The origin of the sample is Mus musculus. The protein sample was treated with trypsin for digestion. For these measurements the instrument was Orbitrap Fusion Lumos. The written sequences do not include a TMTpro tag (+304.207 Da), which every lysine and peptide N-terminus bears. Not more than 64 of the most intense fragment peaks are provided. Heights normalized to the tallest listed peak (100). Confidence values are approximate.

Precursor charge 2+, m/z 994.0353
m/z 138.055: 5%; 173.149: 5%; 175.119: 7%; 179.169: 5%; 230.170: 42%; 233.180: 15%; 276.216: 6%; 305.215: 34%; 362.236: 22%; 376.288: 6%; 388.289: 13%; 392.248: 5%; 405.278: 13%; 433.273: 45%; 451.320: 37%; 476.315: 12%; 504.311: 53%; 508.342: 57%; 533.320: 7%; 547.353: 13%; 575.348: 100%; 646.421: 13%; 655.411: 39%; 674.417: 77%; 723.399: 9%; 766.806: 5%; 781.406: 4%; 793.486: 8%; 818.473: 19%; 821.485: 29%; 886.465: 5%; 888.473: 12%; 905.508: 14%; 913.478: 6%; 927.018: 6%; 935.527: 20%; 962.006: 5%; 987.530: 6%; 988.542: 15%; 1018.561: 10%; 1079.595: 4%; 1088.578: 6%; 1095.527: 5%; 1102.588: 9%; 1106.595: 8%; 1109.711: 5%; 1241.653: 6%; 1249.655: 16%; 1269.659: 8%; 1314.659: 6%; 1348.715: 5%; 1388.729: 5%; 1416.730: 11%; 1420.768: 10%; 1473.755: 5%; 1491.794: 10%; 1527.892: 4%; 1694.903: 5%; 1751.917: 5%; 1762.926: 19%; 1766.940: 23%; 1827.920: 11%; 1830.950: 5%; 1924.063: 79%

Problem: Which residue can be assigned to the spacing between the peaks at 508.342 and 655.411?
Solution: A gap of 147.069 fits phenylalanine (F), residue mass 147.068.

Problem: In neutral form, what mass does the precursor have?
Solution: 1986.056 Da, calculated as (m/z − 1.00728) × 2.

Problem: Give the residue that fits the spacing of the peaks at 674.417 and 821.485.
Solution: The gap amounts to 147.068; the matching residue is phenylalanine (F) at residue mass 147.068.

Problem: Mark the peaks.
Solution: 451.32 (y1 +K); 508.34 (y2 +G); 655.41 (y3 +F); 818.47 (y4 +Y); 905.51 (y5 +S); 362.24 (b1 +G); 433.27 (b2 +A); 504.31 (b3 +A); 575.35 (b4 +A); 674.42 (b5 +V); 821.49 (b6 +F); 935.53 (b7 +N); 888.47 (y5-NH3); 988.54 (y6-CH4SO); 1102.59 (y7-CH4SO); 1249.66 (y8-CH4SO); 1348.72 (y9-CH4SO); 1018.56 (b8-CH4SO); 1314.66 (b10-H2O); 405.28 (a2); 476.32 (a3); 547.35 (a4); 646.42 (a5); 793.49 (a6); 305.22 (intact tag)

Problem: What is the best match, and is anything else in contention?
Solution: GAAAVFNM(ox)SYFGK (confidence 0.99)

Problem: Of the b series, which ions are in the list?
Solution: b1, b2, b3, b4, b5, b6 and b7.

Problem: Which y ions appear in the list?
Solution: y1, y2, y3, y4 and y5.

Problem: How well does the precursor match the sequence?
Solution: The calculated value is m/z 994.0338, and the resulting error is +1.5 ppm.